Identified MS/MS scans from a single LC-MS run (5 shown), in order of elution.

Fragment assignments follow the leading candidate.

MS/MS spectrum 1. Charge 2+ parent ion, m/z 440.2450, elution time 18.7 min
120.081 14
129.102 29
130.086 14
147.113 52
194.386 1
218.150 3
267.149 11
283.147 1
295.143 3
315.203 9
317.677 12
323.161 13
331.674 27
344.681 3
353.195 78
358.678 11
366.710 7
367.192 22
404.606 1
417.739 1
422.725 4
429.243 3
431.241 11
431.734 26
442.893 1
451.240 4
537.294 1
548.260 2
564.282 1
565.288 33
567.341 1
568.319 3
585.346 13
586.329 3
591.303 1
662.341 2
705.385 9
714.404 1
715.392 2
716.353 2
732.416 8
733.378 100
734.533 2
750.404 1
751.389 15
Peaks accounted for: 147.113 [y1 +K]; 218.150 [y2 +A]; 315.203 [y3 +P]; 429.243 [y4 +N]; 585.346 [y5 +R]; 732.416 [y6 +F]; 366.710 [y6(2+)]; 295.143 [b2 +FF]; 451.240 [b3 +R]; 565.288 [b4 +N]; 283.147 [b4(2+)]; 662.341 [b5 +P]; 331.674 [b5(2+)]; 733.378 [b6 +A]; 367.192 [b6(2+)]; 129.102 [y1-18]; 130.086 [y1-17]; 568.319 [y5-17]; 715.392 [y6-17]; 548.260 [b4-17]; 323.161 [b5-17(2+)]; 716.353 [b6-17]; 358.678 [b6-17(2+)]; 267.149 [a2]; 537.294 [a4]; 705.385 [a6]; 431.241 [prec-18(2+)]; 431.734 [prec-17(2+)]; 120.081 [immonium F]
What it could be:
  FFRNPAK (prob. 99%)
Theoretical neutral mass: 878.4763 Da | Order taken from the database: none

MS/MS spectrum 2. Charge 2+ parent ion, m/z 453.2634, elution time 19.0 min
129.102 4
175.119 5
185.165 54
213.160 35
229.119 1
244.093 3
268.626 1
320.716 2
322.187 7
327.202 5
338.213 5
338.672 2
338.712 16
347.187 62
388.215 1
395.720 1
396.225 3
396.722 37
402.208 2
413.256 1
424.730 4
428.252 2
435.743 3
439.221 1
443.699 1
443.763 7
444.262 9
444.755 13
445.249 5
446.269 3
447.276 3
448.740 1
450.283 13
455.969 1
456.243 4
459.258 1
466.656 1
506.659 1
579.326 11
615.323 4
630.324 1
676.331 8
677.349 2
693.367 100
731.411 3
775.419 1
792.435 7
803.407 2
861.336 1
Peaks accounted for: 175.119 [y1 +R]; 322.187 [y2 +F]; 450.283 [y3 +K]; 579.326 [y4 +E]; 693.367 [y5 +N]; 347.187 [y5(2+)]; 792.435 [y6 +V]; 396.722 [y6(2+)]; 213.160 [b2 +LV]; 327.202 [b3 +N]; 456.243 [b4 +E]; 731.411 [b6 +KF]; 338.672 [y5-17(2+)]; 439.221 [b4-17]; 185.165 [a2]; 428.252 [a4]; 444.262 [prec-18(2+)]; 444.755 [prec-17(2+)]; 244.093 [NE internal]
What it could be:
  LVNEKFR (prob. 99%)
Theoretical neutral mass: 904.5131 Da | Order taken from the database: none

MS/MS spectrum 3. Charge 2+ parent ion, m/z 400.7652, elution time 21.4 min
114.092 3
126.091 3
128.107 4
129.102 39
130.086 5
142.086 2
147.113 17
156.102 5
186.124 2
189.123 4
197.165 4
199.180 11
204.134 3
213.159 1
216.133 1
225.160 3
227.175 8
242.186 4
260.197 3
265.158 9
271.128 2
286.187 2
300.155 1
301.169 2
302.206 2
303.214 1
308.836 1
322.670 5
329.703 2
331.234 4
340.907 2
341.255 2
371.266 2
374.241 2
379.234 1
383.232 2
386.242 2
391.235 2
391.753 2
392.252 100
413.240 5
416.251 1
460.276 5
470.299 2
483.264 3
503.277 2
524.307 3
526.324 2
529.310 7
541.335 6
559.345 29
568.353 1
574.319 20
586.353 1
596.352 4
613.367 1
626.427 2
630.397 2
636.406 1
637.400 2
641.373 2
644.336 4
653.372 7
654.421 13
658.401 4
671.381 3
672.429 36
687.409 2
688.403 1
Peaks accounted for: 147.113 [y1 +K]; 260.197 [y2 +I]; 331.234 [y3 +A]; 460.276 [y4 +E]; 559.345 [y5 +V]; 672.429 [y6 +L]; 242.186 [b2 +KL]; 341.255 [b3 +V]; 470.299 [b4 +E]; 541.335 [b5 +A]; 654.421 [b6 +I]; 129.102 [y1-18]; 130.086 [y1-17]; 225.160 [b2-17]; 524.307 [b5-17]; 636.406 [b6-18]; 626.427 [a6]; 392.252 [prec-17(2+)]; 213.159 [LV internal]; 300.155 [VEA internal]; 413.240 [LVEA internal]
What it could be:
  KLVEAIK (prob. 99%)
Theoretical neutral mass: 799.5167 Da | Order taken from the database: none

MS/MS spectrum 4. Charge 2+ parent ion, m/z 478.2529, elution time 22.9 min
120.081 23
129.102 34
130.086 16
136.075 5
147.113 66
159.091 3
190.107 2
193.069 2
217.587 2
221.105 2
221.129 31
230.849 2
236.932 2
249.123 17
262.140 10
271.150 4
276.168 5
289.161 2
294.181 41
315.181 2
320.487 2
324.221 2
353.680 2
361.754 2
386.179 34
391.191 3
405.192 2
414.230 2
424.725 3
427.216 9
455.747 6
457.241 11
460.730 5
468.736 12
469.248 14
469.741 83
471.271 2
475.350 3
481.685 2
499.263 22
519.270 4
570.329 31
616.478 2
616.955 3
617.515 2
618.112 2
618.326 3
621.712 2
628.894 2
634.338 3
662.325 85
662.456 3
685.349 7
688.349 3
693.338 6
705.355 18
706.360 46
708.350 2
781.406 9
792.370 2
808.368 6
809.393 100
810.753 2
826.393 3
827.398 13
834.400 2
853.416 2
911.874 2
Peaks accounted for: 147.113 [y1 +K]; 294.181 [y2 +F]; 457.241 [y3 +Y]; 570.329 [y4 +I]; 685.349 [y5 +D]; 271.150 [b2 +NR]; 386.179 [b3 +D]; 499.263 [b4 +I]; 662.325 [b5 +Y]; 809.393 [b6 +F]; 129.102 [y1-18]; 130.086 [y1-17]; 276.168 [y2-18]; 792.370 [b6-17]; 471.271 [a4]; 469.248 [prec-18(2+)]; 469.741 [prec-17(2+)]; 120.081 [immonium F]; 136.075 [immonium Y]
What it could be:
  NRDIYFK (prob. 98%)
Theoretical neutral mass: 954.4923 Da | Order taken from the database: N1-R2

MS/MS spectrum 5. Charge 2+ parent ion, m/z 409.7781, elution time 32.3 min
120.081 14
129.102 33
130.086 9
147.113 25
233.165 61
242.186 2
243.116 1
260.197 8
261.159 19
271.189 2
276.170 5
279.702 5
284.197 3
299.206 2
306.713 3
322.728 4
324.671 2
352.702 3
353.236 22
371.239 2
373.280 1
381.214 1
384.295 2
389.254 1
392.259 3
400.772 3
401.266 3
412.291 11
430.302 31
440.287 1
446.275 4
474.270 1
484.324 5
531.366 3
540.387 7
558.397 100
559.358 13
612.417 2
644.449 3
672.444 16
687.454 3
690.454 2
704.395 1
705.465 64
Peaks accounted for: 147.113 [y1 +K]; 260.197 [y2 +L]; 373.280 [y3 +I]; 430.302 [y4 +G]; 558.397 [y5 +K]; 279.702 [y5(2+)]; 705.465 [y6 +F]; 353.236 [y6(2+)]; 261.159 [b2 +LF]; 389.254 [b3 +K]; 446.275 [b4 +G]; 559.358 [b5 +I]; 672.444 [b6 +L]; 129.102 [y1-18]; 130.086 [y1-17]; 242.186 [y2-18]; 412.291 [y4-18]; 271.189 [y5-17(2+)]; 233.165 [a2]; 531.366 [a5]; 644.449 [a6]; 400.772 [prec-18(2+)]; 401.266 [prec-17(2+)]; 276.170 [FK internal]; 284.197 [GIL internal]; 299.206 [KGI internal]; 120.081 [immonium F]
What it could be:
  LFKGILK (prob. 99%)
Theoretical neutral mass: 817.5426 Da | Order taken from the database: none

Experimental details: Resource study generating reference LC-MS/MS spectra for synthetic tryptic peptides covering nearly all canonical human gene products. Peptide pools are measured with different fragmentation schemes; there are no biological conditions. Sample details: run type: standard. Fragmentation method: HCD. The sample consists of synthetic peptides.